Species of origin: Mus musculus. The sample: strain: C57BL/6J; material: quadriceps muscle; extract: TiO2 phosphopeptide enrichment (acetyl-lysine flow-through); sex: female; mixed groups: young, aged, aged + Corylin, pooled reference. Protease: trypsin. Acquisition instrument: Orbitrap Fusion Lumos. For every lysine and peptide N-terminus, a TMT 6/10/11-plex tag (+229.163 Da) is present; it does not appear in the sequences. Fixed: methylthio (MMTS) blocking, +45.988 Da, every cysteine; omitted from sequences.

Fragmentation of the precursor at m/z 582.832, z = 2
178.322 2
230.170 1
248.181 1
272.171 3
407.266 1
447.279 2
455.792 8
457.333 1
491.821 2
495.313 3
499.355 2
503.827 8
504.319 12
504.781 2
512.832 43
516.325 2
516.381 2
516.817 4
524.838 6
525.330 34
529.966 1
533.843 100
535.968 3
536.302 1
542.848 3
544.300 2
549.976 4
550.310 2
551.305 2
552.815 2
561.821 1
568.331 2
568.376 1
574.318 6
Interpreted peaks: {"230.17": "cleaved tag", "272.17": "y2+", "499.36": "b2+", "533.84": "precursor-H3PO4++", "568.33": "y5-H3PO4+", "568.38": "b3-H3PO4+", "574.32": "precursor-NH3++"}
Putative peptide: IRS[+79.9663]ARPR [confident]
PTMs: phosphorylation on S3; Formula: C43[13C]4H87N17[15N]O14P; Bond coverage: 2 of 6; Protein match: Obscurin (Obscn, A2AAJ9); Residues: 170-176; Order not fixed by the main ion series: I1-R2, S3-R5, P6-R7